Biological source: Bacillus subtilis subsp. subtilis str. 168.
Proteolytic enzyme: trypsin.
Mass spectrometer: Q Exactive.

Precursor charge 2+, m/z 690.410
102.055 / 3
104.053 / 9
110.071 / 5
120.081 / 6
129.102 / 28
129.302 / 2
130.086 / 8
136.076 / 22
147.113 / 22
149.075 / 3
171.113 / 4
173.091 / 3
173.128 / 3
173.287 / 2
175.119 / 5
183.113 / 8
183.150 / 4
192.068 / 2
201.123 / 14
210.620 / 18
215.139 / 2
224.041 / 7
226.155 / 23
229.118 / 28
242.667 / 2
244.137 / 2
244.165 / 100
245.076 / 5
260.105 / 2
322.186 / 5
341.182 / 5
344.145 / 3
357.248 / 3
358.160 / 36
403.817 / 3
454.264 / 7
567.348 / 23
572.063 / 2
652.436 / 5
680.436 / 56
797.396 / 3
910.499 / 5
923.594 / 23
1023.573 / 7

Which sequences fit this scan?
{"IDEVPKDILIPK": "99%"}

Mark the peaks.
147.113,y1
244.165,y2
357.248,y3
923.594,y8
229.118,b2
358.160,b3
797.396,b7
910.499,b8
1023.573,b9
129.102,y1-H2O
130.086,y1-NH3
226.155,y2-H2O
680.436,y6-H2O
567.348,y10-H2O++
201.123,a2
245.076,internal DE
341.182,internal PKD
344.145,internal DEV
454.264,internal EVPK
102.055,immonium E

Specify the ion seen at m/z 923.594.
Ion y8 is the peak at m/z 923.594: the last 8 residues (PKDILIPK), charge 1+.

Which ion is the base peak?
The ion y2 gives the peak at m/z 244.165; it corresponds to the last 2 residues (PK), charge 1+.

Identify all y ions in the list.
y1, y2, y3 and y8.

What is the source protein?
Putative phosphatase YxeH (yxeH, P54947), residues 141 to 152.